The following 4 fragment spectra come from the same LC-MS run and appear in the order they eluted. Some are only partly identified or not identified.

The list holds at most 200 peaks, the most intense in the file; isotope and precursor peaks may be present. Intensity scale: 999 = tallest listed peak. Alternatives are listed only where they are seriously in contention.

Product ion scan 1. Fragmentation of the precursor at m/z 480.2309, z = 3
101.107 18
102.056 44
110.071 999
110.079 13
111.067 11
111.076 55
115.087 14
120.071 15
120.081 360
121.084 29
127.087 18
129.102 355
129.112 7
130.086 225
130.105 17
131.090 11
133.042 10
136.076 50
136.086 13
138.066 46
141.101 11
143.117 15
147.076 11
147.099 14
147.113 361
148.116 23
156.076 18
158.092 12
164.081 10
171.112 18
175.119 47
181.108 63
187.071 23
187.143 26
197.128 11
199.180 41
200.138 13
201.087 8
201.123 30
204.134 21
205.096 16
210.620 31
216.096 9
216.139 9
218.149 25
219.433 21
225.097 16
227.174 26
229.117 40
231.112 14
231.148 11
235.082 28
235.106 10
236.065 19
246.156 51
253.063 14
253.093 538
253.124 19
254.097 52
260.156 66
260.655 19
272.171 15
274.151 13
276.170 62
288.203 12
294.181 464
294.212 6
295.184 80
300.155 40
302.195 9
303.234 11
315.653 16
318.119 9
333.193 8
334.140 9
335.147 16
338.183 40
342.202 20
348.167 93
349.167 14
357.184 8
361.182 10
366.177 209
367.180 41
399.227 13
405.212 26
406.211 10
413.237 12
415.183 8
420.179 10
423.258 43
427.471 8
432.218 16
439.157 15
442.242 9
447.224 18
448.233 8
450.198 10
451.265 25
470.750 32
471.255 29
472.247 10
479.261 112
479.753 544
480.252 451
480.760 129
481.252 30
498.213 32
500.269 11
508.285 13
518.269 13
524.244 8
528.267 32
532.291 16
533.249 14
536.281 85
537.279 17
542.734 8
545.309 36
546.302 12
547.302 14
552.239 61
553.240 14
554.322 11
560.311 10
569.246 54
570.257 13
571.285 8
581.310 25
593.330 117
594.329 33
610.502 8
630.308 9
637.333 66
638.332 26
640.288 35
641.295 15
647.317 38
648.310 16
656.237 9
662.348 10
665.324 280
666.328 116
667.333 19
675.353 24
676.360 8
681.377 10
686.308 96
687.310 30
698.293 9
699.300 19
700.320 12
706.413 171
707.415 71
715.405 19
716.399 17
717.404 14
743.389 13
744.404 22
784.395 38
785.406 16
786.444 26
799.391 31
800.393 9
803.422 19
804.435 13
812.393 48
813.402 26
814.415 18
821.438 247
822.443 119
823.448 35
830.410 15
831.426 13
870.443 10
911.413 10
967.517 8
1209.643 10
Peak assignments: y1 175.12; y2 335.15; y3 498.21; y4 569.25; y5 640.29; b3 442.24; b4 571.29; b5 686.31; b6 799.39; b7 870.44; y1-NH3 158.09; y2-NH3 318.12; E immonium 102.06; R immonium 129.11; C(cam) immonium 133.04; Y immonium 136.08; y5 isotope 641.30; b5 isotope 687.31; b6 isotope 800.39
Matches:
1) (+57.02)-RLDEDLAAYC(+57.02)R - 15%
2) RLDED(+57.02)LAAYC(+57.02)R - 5%
3) RLDE(+57.02)DLAAYC(+57.02)R - 5%
4) RLD(+57.02)EDLAAYC(+57.02)R - 5%
5) something else - 70%
Localization is not certain.
Neutral mass: 1437.671 Da

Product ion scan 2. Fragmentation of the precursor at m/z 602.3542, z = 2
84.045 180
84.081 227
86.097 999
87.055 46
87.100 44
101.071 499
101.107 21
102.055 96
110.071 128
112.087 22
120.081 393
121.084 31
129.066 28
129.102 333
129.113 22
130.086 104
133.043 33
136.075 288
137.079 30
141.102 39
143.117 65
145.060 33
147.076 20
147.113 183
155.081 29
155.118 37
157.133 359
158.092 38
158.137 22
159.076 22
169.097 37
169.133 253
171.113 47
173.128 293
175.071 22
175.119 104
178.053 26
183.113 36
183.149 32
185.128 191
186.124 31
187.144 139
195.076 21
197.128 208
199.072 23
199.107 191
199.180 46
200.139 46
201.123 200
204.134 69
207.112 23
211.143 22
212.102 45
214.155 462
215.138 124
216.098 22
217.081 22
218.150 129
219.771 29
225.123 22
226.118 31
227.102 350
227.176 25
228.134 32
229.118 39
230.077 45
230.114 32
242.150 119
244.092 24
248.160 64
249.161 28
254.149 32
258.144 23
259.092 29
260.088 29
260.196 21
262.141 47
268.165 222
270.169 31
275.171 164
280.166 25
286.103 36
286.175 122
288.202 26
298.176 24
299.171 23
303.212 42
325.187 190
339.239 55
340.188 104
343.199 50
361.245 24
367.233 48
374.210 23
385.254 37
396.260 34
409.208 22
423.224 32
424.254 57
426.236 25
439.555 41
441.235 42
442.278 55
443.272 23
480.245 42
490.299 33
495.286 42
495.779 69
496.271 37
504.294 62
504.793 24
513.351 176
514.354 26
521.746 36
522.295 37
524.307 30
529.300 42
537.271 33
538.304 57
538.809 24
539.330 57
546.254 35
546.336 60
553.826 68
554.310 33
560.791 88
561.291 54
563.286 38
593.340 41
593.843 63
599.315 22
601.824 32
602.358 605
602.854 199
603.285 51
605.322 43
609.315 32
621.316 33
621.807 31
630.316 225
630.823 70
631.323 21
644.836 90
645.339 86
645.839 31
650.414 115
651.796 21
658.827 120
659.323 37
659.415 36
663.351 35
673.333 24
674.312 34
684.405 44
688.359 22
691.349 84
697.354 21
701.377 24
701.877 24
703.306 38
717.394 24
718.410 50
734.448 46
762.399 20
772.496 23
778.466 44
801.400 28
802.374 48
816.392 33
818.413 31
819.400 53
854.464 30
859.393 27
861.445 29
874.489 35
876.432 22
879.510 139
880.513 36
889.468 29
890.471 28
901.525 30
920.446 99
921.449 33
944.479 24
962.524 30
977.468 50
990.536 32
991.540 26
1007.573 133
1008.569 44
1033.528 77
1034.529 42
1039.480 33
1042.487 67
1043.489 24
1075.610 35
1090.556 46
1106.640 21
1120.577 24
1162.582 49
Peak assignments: y1 147.11; y2 303.21; y4 513.35; y5 650.41; y6 778.47; y7 879.51; y8 1007.57; y8++ 504.29; y9 1106.64; y9++ 553.83; b2 197.13; b3 325.19; b4 426.24; b6 691.35; b9++ 529.30; y1-H2O 129.10; y1-NH3 130.09; y8-NH3 990.54; y8-H2O++ 495.29; y8-NH3++ 495.78; b4-NH3 409.21; b5-NH3 537.27; b6-H2O 673.33; a2 169.13; parent-H2O++ 593.34; parent-NH3++ 593.84; Q-NH3 immonium 84.05; K-NH3 immonium 84.08; L/I immonium 86.10; Q immonium 101.07; K immonium 101.11; H immonium 110.07; R-NH3 immonium 112.09; R immonium 129.11; L/I immonium isotope 87.10; y8++ isotope 504.79; y4 isotope 514.35; y7 isotope 880.51; y8-NH3 isotope 991.54; y8 isotope 1008.57
Matches:
1) PVQTQHPIRK - 99%
Modifications: none; Neutral mass: 1202.694 Da; Specificity: one end was not made by the enzyme

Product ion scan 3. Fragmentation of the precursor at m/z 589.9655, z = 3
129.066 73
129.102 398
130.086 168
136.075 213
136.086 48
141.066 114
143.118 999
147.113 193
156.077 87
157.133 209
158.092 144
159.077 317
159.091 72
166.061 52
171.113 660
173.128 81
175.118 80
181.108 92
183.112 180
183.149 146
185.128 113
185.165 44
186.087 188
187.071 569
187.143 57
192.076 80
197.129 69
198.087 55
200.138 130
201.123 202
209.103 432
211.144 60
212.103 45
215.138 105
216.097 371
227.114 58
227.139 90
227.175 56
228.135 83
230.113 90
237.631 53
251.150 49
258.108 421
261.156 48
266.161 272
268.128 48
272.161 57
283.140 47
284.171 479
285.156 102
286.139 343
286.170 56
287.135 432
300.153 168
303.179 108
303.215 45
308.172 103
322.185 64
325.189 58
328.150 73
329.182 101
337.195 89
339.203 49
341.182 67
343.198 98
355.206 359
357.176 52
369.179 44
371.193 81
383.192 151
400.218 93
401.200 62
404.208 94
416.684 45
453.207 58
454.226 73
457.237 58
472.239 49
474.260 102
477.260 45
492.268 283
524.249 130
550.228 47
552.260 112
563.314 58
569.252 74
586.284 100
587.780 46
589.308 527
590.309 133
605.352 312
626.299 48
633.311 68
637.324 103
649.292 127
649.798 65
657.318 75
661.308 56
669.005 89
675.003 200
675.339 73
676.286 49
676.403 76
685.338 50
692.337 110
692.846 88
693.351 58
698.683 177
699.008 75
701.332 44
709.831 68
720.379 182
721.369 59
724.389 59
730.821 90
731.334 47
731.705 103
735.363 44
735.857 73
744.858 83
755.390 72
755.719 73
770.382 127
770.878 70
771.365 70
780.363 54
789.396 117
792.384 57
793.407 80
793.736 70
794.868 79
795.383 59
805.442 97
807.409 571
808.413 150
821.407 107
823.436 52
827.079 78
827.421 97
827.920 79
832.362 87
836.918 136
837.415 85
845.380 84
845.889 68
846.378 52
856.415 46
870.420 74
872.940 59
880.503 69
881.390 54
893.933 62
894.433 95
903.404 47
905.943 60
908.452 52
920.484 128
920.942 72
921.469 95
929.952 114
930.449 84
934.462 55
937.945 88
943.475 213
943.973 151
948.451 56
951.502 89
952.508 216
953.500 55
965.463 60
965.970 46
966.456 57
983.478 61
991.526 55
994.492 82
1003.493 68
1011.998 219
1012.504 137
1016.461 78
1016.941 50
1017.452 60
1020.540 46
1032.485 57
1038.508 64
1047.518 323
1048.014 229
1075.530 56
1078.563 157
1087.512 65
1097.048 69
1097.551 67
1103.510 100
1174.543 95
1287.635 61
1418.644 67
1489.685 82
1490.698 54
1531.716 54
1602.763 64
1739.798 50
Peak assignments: y1 147.11; y6 720.38; y7 807.41; y7++ 404.21; y10 1078.56; b10 1047.52; y1-H2O 129.10; y1-NH3 130.09; y7-H2O 789.40; y9-NH3 948.45; b14-H2O 1489.69; b15-H2O 1602.76; y7 isotope 808.41; b14-H2O isotope 1490.70
Matches:
1) KSPDFNLTGSQSNMLK with an M+1 precursor - 30%
2) something else - 70%
Neutral mass: 1766.875 Da (M+1 peak)

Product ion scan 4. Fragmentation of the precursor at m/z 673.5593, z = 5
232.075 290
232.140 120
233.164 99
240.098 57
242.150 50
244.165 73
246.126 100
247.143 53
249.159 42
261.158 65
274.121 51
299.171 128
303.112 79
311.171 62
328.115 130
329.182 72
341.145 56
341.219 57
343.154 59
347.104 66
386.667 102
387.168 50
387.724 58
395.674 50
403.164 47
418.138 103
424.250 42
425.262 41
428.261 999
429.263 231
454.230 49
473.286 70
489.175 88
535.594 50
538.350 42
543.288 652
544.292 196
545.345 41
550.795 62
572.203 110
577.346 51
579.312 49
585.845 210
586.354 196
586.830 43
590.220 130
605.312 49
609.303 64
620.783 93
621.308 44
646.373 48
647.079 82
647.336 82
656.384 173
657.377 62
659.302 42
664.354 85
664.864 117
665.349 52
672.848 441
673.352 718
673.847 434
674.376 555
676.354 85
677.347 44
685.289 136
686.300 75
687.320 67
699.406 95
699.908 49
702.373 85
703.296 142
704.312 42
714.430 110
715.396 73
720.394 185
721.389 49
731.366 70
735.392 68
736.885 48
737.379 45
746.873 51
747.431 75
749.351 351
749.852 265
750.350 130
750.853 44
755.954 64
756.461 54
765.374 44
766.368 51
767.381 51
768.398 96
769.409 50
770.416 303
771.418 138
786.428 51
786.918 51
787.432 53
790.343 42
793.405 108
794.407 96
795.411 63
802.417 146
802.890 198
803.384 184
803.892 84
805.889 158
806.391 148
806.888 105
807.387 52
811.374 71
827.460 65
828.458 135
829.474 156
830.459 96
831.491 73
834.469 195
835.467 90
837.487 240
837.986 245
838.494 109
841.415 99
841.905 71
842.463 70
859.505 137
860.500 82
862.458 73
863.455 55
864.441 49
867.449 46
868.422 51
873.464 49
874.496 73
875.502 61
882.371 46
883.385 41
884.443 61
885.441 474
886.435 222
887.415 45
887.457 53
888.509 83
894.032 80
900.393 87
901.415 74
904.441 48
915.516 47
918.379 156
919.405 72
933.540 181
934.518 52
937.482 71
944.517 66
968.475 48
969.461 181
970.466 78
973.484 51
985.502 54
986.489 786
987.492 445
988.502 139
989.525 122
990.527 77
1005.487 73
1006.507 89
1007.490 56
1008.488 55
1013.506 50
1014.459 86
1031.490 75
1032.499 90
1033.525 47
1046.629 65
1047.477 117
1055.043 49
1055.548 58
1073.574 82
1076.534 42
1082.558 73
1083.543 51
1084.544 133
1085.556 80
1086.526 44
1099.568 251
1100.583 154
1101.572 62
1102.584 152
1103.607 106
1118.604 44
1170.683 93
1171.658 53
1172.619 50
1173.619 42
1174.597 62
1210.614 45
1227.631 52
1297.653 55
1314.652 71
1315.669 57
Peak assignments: y3 425.26; y4 538.35; y7 831.49; y10 1170.68; y10++ 585.85; y12++ 699.41; y13++ 755.95; y14++ 837.49; y15++ 894.03; b5++ 311.17; b6 720.39; y10-NH3++ 577.35; y13-NH3++ 747.43; b6-H2O 702.37; b18-H2O++ 1031.49; y12++ isotope 699.91; y13++ isotope 756.46; y14++ isotope 837.99; y14++ 2nd isotope 838.49
Matches:
1) YDKLTVPDDIAANC(+57.02)IYLNIPNKGHVLLHR with an M+1 precursor - 65%
2) YDKLTVPDDIAAN(+0.98)C(+57.02)IYLNIPNKGHVLLHR - 25%
Deamidation and a 13C precursor both add about 1 Da.
Neutral mass: 3362.760 Da (M+1 peak)

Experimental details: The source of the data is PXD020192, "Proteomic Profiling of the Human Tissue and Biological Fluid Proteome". The biological material was derived from Homo sapiens. Experimental condition: material: frontal cortex; clinical group: normal. The digestion used trypsin. The spectra come from Q Exactive HF, and fragmentation was by HCD.